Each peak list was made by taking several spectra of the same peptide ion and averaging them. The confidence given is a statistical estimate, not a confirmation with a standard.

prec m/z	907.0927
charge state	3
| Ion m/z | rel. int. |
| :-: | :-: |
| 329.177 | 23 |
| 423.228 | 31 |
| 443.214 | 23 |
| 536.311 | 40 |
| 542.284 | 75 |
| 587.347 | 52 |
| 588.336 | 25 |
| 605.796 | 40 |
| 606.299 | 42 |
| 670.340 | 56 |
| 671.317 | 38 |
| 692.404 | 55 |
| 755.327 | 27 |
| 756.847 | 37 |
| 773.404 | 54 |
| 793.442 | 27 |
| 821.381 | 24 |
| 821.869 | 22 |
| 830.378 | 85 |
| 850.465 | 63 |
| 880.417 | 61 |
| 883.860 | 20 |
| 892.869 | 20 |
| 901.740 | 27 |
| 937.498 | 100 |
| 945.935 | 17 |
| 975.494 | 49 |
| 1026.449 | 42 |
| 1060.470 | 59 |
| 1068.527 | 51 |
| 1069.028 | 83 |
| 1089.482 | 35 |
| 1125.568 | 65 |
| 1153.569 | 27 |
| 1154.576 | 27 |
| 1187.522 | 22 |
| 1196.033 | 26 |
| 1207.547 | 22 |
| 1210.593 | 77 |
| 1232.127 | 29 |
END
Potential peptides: {"GTAVNVQC[Carbamidomethyl]MVFGNMGN[Deamidated]TSGTGVLFTR": "very high"}
Share of listed intensity explained: 63%
Marked peaks: 329.177 b4, 423.228 y3, 443.214 b5, 536.311 y4, 542.284 b6, 605.796 y12^2+, 606.299 y12^2+ M+1, 670.340 b7, 671.317 y13^2+, 692.404 y6, 756.847 y15^2+, 793.442 y7, 821.381 y16-H2O^2+, 821.869 y16-NH3^2+, 830.378 b8, 850.465 y8, 937.498 y9, 1060.470 b10, 1089.482 y20^2+, 1153.569 y11, 1154.576 y11 M+1, 1187.522 y22-NH3^2+, 1196.033 y22^2+, 1207.547 b11, 1210.593 y12

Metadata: Sampled organism(s): Zea mays. For these spectra the fragmentation method was CID.